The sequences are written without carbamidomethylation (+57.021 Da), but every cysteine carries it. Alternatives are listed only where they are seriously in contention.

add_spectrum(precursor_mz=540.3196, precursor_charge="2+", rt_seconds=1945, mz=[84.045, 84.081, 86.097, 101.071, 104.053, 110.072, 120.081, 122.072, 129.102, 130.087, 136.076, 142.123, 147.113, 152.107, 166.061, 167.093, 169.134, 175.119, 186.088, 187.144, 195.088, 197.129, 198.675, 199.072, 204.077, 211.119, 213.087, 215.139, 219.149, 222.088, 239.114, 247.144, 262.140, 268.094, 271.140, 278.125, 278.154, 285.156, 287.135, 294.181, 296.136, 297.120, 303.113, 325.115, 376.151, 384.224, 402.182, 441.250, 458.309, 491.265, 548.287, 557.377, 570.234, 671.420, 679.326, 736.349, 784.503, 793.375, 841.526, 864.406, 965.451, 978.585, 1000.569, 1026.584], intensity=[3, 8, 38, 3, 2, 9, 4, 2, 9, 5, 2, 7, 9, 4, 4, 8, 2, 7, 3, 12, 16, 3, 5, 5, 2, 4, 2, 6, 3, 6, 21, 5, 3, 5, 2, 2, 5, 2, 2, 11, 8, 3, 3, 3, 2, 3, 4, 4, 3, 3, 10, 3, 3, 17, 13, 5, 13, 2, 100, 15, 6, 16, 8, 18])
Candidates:
1. THGINVVAIR (secure)
Mods: none
Calculated mass: 1078.6247 Da
Mass error: -0.1 ppm
Intensity explained: 53%
Bond coverage: 7 of 9
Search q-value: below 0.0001
Measured neutral mass: 1078.625 Da
Ion assignments: 86.097 = L/I immonium | 110.072 = H immonium | 167.093 = HG-CO internal | 175.119 = y1 | 195.088 = HG internal | 211.119 = a2 | 239.114 = b2 | 278.125 = b3-H2O | 285.156 = GIN internal | 296.136 = b3 | 384.224 = GINV internal | 458.309 = y4 | 557.377 = y5 | 671.420 = y6 | 784.503 = y7 | 841.526 = y8 | 978.585 = y9
Looks chimeric with: LTGQMGNVMK (2+), giving 147.113 = y1 | 215.139 = b2 | 278.154 = y2 | 491.265 = y4 | 548.287 = y5 | 679.326 = y6 | 864.406 = y8 | 965.451 = y9

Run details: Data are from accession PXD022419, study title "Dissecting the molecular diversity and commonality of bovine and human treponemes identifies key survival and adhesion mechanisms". Sample details: organism: Treponema phagedenis; material: cell pellet. Proteins were cut into peptides with trypsin. Acquisition was done on Q Exactive.